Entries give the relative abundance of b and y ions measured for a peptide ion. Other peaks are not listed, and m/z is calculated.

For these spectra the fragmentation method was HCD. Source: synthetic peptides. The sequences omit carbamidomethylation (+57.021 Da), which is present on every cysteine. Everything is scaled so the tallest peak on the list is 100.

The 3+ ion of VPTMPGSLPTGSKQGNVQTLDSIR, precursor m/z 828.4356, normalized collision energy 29
- m/z=175.119 | i=5 | ann=y1
- m/z=197.128 | i=9 | ann=b2
- m/z=298.176 | i=25 | ann=b3
- m/z=375.235 | i=14 | ann=y3
- m/z=429.217 | i=12 | ann=b4
- m/z=490.262 | i=4 | ann=y4
- m/z=583.291 | i=1 | ann=b6
- m/z=603.346 | i=3 | ann=y5
- m/z=615.826 | i=1 | ann=y11++
- m/z=670.323 | i=1 | ann=b7
- m/z=679.873 | i=3 | ann=y12++
- m/z=691.361 | i=1 | ann=b14++
- m/z=704.394 | i=8 | ann=y6
- m/z=719.872 | i=1 | ann=b15++
- m/z=723.389 | i=2 | ann=y13++
- m/z=751.900 | i=3 | ann=y14++
- m/z=776.893 | i=1 | ann=b16++
- m/z=783.407 | i=5 | ann=b8
- m/z=802.424 | i=2 | ann=y15++
- m/z=826.427 | i=2 | ann=b17++
- m/z=832.452 | i=10 | ann=y7
- m/z=850.950 | i=46 | ann=y16++
- m/z=907.492 | i=6 | ann=y17++
- m/z=931.521 | i=5 | ann=y8
- m/z=940.980 | i=1 | ann=b19++
- m/z=951.008 | i=5 | ann=y18++
- m/z=979.519 | i=8 | ann=y19++
- m/z=1028.045 | i=100 | ann=y20++
- m/z=1038.529 | i=1 | ann=b11
- m/z=1045.564 | i=4 | ann=y9
- m/z=1093.565 | i=9 | ann=y21++
- m/z=1098.552 | i=1 | ann=b22++
- m/z=1102.585 | i=14 | ann=y10
- m/z=1125.561 | i=2 | ann=b12
- m/z=1144.089 | i=9 | ann=y22++
- m/z=1192.616 | i=3 | ann=y23++
- m/z=1230.644 | i=9 | ann=y11
- m/z=1358.739 | i=2 | ann=y12
- m/z=1445.771 | i=1 | ann=y13
- m/z=1502.792 | i=2 | ann=y14
- m/z=1603.840 | i=1 | ann=y15
- m/z=1700.893 | i=6 | ann=y16

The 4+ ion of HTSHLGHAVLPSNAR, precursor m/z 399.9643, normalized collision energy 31
- m/z=175.119 | i=12 | ann=y1
- m/z=232.106 | i=1 | ann=b4++
- m/z=239.114 | i=8 | ann=b2
- m/z=246.156 | i=4 | ann=y2
- m/z=257.461 | i=4 | ann=b7+++
- m/z=272.646 | i=24 | ann=y5++
- m/z=281.140 | i=1 | ann=b8+++
- m/z=314.163 | i=1 | ann=b9+++
- m/z=317.159 | i=1 | ann=b6++
- m/z=326.146 | i=3 | ann=b3
- m/z=329.188 | i=1 | ann=y6++
- m/z=360.199 | i=13 | ann=y3
- m/z=385.688 | i=92 | ann=b7++
- m/z=421.207 | i=78 | ann=b8++
- m/z=447.231 | i=43 | ann=y4
- m/z=463.205 | i=5 | ann=b4
- m/z=470.741 | i=20 | ann=b9++
- m/z=544.284 | i=100 | ann=y5
- m/z=576.289 | i=5 | ann=b5
- m/z=633.310 | i=10 | ann=b6
- m/z=657.368 | i=8 | ann=y6
- m/z=676.347 | i=1 | ann=b13++
- m/z=770.369 | i=2 | ann=b7
- m/z=841.406 | i=2 | ann=b8
- m/z=940.475 | i=1 | ann=b9

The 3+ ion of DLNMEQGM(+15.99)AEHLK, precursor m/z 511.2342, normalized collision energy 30
- m/z=147.113 | i=91 | ann=y1
- m/z=229.118 | i=74 | ann=b2
- m/z=260.197 | i=25 | ann=y2
- m/z=343.161 | i=20 | ann=b3
- m/z=397.256 | i=21 | ann=y3
- m/z=401.200 | i=14 | ann=y7++
- m/z=465.229 | i=20 | ann=y8++
- m/z=526.298 | i=12 | ann=y4
- m/z=529.750 | i=28 | ann=y9++
- m/z=595.271 | i=54 | ann=y10++
- m/z=597.336 | i=26 | ann=y5
- m/z=652.292 | i=100 | ann=y11++
- m/z=744.371 | i=9 | ann=y6
- m/z=801.392 | i=48 | ann=y7
- m/z=929.451 | i=27 | ann=y8
- m/z=1058.494 | i=30 | ann=y9

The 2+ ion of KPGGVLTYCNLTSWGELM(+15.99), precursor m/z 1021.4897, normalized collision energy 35
- m/z=166.053 | i=92 | ann=y1
- m/z=226.155 | i=7 | ann=b2
- m/z=279.137 | i=100 | ann=y2
- m/z=283.176 | i=6 | ann=b3
- m/z=340.198 | i=1 | ann=b4
- m/z=408.180 | i=3 | ann=y3
- m/z=439.266 | i=8 | ann=b5
- m/z=465.201 | i=14 | ann=y4
- m/z=488.750 | i=1 | ann=b9++
- m/z=545.771 | i=2 | ann=b10++
- m/z=552.350 | i=11 | ann=b6
- m/z=602.313 | i=3 | ann=b11++
- m/z=651.281 | i=10 | ann=y5
- m/z=652.837 | i=3 | ann=b12++
- m/z=653.398 | i=8 | ann=b7
- m/z=696.353 | i=1 | ann=b13++
- m/z=738.313 | i=3 | ann=y6
- m/z=816.461 | i=8 | ann=b8
- m/z=817.903 | i=1 | ann=b15++
- m/z=976.492 | i=4 | ann=b9
- m/z=1090.535 | i=6 | ann=b10
- m/z=1203.619 | i=7 | ann=b11
- m/z=1304.667 | i=7 | ann=b12
- m/z=1391.699 | i=5 | ann=b13

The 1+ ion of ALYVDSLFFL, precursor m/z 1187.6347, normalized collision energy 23
- m/z=348.192 | i=11 | ann=b3
- m/z=426.239 | i=5 | ann=y3
- m/z=447.260 | i=11 | ann=b4
- m/z=562.287 | i=23 | ann=b5
- m/z=649.319 | i=29 | ann=b6
- m/z=741.382 | i=8 | ann=y6
- m/z=762.403 | i=63 | ann=b7
- m/z=840.450 | i=4 | ann=y7
- m/z=909.472 | i=100 | ann=b8
- m/z=1003.513 | i=9 | ann=y8
- m/z=1056.540 | i=56 | ann=b9

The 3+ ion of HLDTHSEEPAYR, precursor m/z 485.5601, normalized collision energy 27
- m/z=175.119 | i=9 | ann=y1
- m/z=251.150 | i=20 | ann=b2
- m/z=253.640 | i=17 | ann=y4++
- m/z=302.646 | i=43 | ann=b5++
- m/z=318.161 | i=1 | ann=y5++
- m/z=338.182 | i=4 | ann=y2
- m/z=346.162 | i=30 | ann=b6++
- m/z=366.177 | i=34 | ann=b3
- m/z=409.219 | i=6 | ann=y3
- m/z=410.683 | i=33 | ann=b7++
- m/z=426.198 | i=3 | ann=y7++
- m/z=467.225 | i=12 | ann=b4
- m/z=475.204 | i=67 | ann=b8++
- m/z=494.728 | i=15 | ann=y8++
- m/z=506.272 | i=100 | ann=y4
- m/z=523.731 | i=5 | ann=b9++
- m/z=545.252 | i=44 | ann=y9++
- m/z=559.249 | i=7 | ann=b10++
- m/z=602.765 | i=23 | ann=y10++
- m/z=604.284 | i=10 | ann=b5
- m/z=635.315 | i=33 | ann=y5
- m/z=640.781 | i=1 | ann=b11++
- m/z=659.307 | i=33 | ann=y11++
- m/z=691.316 | i=1 | ann=b6
- m/z=764.357 | i=27 | ann=y6
- m/z=820.358 | i=2 | ann=b7
- m/z=851.389 | i=45 | ann=y7
- m/z=949.401 | i=4 | ann=b8
- m/z=988.448 | i=1 | ann=y8
- m/z=1117.491 | i=1 | ann=b10

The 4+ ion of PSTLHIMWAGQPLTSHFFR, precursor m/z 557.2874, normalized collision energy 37
- m/z=175.119 | i=40 | ann=y1
- m/z=185.092 | i=20 | ann=b2
- m/z=268.645 | i=39 | ann=b5++
- m/z=286.140 | i=12 | ann=b3
- m/z=303.661 | i=10 | ann=y4++
- m/z=322.187 | i=30 | ann=y2
- m/z=325.187 | i=24 | ann=b6++
- m/z=347.177 | i=8 | ann=y5++
- m/z=390.707 | i=7 | ann=b7++
- m/z=397.701 | i=10 | ann=y6++
- m/z=399.224 | i=18 | ann=b4
- m/z=454.243 | i=7 | ann=y7++
- m/z=469.256 | i=30 | ann=y3
- m/z=483.747 | i=9 | ann=b8++
- m/z=502.769 | i=50 | ann=y8++
- m/z=519.266 | i=18 | ann=b9++
- m/z=536.283 | i=80 | ann=b5
- m/z=547.776 | i=7 | ann=b10++
- m/z=606.315 | i=23 | ann=y4
- m/z=649.367 | i=22 | ann=b6
- m/z=693.347 | i=45 | ann=y5
- m/z=780.407 | i=15 | ann=b7
- m/z=794.394 | i=81 | ann=y6
- m/z=907.478 | i=24 | ann=y7
- m/z=1004.531 | i=100 | ann=y8
- m/z=1094.545 | i=6 | ann=b10
- m/z=1189.611 | i=9 | ann=y10
- m/z=1260.648 | i=8 | ann=y11

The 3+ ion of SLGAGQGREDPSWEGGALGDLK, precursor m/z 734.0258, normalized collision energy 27
- m/z=147.113 | i=5 | ann=y1
- m/z=201.123 | i=28 | ann=b2
- m/z=258.145 | i=26 | ann=b3
- m/z=260.197 | i=23 | ann=y2
- m/z=329.182 | i=8 | ann=b4
- m/z=375.224 | i=3 | ann=y3
- m/z=386.203 | i=1 | ann=b5
- m/z=430.230 | i=1 | ann=y9++
- m/z=432.245 | i=12 | ann=y4
- m/z=486.231 | i=3 | ann=b10++
- m/z=514.262 | i=2 | ann=b6
- m/z=523.269 | i=4 | ann=y10++
- m/z=534.757 | i=1 | ann=b11++
- m/z=545.329 | i=9 | ann=y5
- m/z=578.273 | i=3 | ann=b12++
- m/z=615.312 | i=9 | ann=y12++
- m/z=616.366 | i=4 | ann=y6
- m/z=671.313 | i=4 | ann=b13++
- m/z=672.825 | i=1 | ann=y13++
- m/z=673.388 | i=11 | ann=y7
- m/z=730.409 | i=62 | ann=y8
- m/z=735.834 | i=4 | ann=b14++
- m/z=764.345 | i=1 | ann=b15++
- m/z=792.856 | i=1 | ann=b16++
- m/z=828.374 | i=3 | ann=b17++
- m/z=843.908 | i=13 | ann=y16++
- m/z=856.427 | i=2 | ann=b9
- m/z=859.452 | i=34 | ann=y9
- m/z=884.916 | i=1 | ann=b18++
- m/z=907.937 | i=5 | ann=y17++
- m/z=913.427 | i=1 | ann=b19++
- m/z=936.448 | i=39 | ann=y18++
- m/z=971.454 | i=22 | ann=b10
- m/z=971.966 | i=10 | ann=y19++
- m/z=1000.477 | i=100 | ann=y20++
- m/z=1045.531 | i=11 | ann=y10
- m/z=1068.507 | i=1 | ann=b11
- m/z=1132.563 | i=5 | ann=y11
- m/z=1155.539 | i=14 | ann=b12
- m/z=1229.616 | i=16 | ann=y12
- m/z=1341.618 | i=3 | ann=b13
- m/z=1344.643 | i=1 | ann=y13
- m/z=1470.661 | i=1 | ann=b14

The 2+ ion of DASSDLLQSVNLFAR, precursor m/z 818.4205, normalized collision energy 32
- m/z=175.119 | i=21 | ann=y1
- m/z=187.071 | i=19 | ann=b2
- m/z=246.156 | i=12 | ann=y2
- m/z=393.224 | i=17 | ann=y3
- m/z=476.162 | i=16 | ann=b5
- m/z=506.309 | i=14 | ann=y4
- m/z=589.246 | i=14 | ann=b6
- m/z=620.352 | i=20 | ann=y5
- m/z=719.420 | i=26 | ann=y6
- m/z=806.452 | i=60 | ann=y7
- m/z=934.510 | i=100 | ann=y8
- m/z=1047.595 | i=71 | ann=y9
- m/z=1160.679 | i=21 | ann=y10
- m/z=1275.706 | i=13 | ann=y11
- m/z=1362.738 | i=16 | ann=y12

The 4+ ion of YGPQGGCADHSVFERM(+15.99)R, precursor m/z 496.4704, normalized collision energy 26
- m/z=175.119 | i=3 | ann=y1
- m/z=221.092 | i=21 | ann=b2
- m/z=239.631 | i=2 | ann=y3++
- m/z=359.847 | i=9 | ann=y8+++
- m/z=446.203 | i=3 | ann=b4
- m/z=470.737 | i=10 | ann=y7++
- m/z=475.212 | i=11 | ann=y11+++
- m/z=494.219 | i=13 | ann=y12+++
- m/z=513.226 | i=100 | ann=y13+++
- m/z=539.267 | i=20 | ann=y8++
- m/z=555.912 | i=19 | ann=y14+++
- m/z=588.263 | i=74 | ann=y15+++
- m/z=596.780 | i=11 | ann=y9++
- m/z=607.270 | i=60 | ann=y16+++
- m/z=632.299 | i=11 | ann=y10++
- m/z=740.825 | i=8 | ann=y12++
- m/z=769.335 | i=46 | ann=y13++
- m/z=833.365 | i=14 | ann=y14++

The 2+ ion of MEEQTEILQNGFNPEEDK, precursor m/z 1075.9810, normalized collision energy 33
- m/z=147.113 | i=5 | ann=y1
- m/z=261.090 | i=33 | ann=b2
- m/z=262.140 | i=11 | ann=y2
- m/z=390.133 | i=15 | ann=b3
- m/z=391.182 | i=9 | ann=y3
- m/z=518.192 | i=13 | ann=b4
- m/z=617.278 | i=100 | ann=y5
- m/z=619.239 | i=5 | ann=b5
- m/z=731.321 | i=30 | ann=y6
- m/z=748.282 | i=15 | ann=b6
- m/z=861.366 | i=3 | ann=b7
- m/z=878.389 | i=5 | ann=y7
- m/z=935.411 | i=27 | ann=y8
- m/z=1049.453 | i=38 | ann=y9
- m/z=1177.512 | i=15 | ann=y10
- m/z=1290.596 | i=36 | ann=y11
- m/z=1403.680 | i=14 | ann=y12
- m/z=1532.723 | i=5 | ann=y13

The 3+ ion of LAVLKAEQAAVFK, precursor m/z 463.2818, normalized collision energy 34
- m/z=147.113 | i=66 | ann=y1
- m/z=185.128 | i=79 | ann=b2
- m/z=197.128 | i=12 | ann=y3++
- m/z=284.197 | i=12 | ann=b3
- m/z=294.181 | i=77 | ann=y2
- m/z=393.250 | i=23 | ann=y3
- m/z=462.779 | i=27 | ann=b9++
- m/z=464.287 | i=12 | ann=y4
- m/z=496.282 | i=98 | ann=y9++
- m/z=535.324 | i=16 | ann=y5
- m/z=552.824 | i=56 | ann=y10++
- m/z=602.358 | i=30 | ann=y11++
- m/z=637.877 | i=37 | ann=y12++
- m/z=663.382 | i=20 | ann=y6
- m/z=792.425 | i=37 | ann=y7
- m/z=863.462 | i=100 | ann=y8
- m/z=991.557 | i=35 | ann=y9
- m/z=1104.641 | i=9 | ann=y10

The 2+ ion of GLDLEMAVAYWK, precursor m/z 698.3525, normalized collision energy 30
- m/z=147.113 | i=17 | ann=y1
- m/z=171.113 | i=45 | ann=b2
- m/z=286.140 | i=100 | ann=b3
- m/z=333.192 | i=50 | ann=y2
- m/z=399.224 | i=10 | ann=b4
- m/z=496.255 | i=37 | ann=y3
- m/z=528.266 | i=9 | ann=b5
- m/z=567.293 | i=49 | ann=y4
- m/z=659.307 | i=3 | ann=b6
- m/z=666.361 | i=32 | ann=y5
- m/z=730.344 | i=10 | ann=b7
- m/z=737.398 | i=49 | ann=y6
- m/z=868.439 | i=89 | ann=y7
- m/z=997.481 | i=77 | ann=y8
- m/z=1110.565 | i=26 | ann=y9
- m/z=1225.592 | i=35 | ann=y10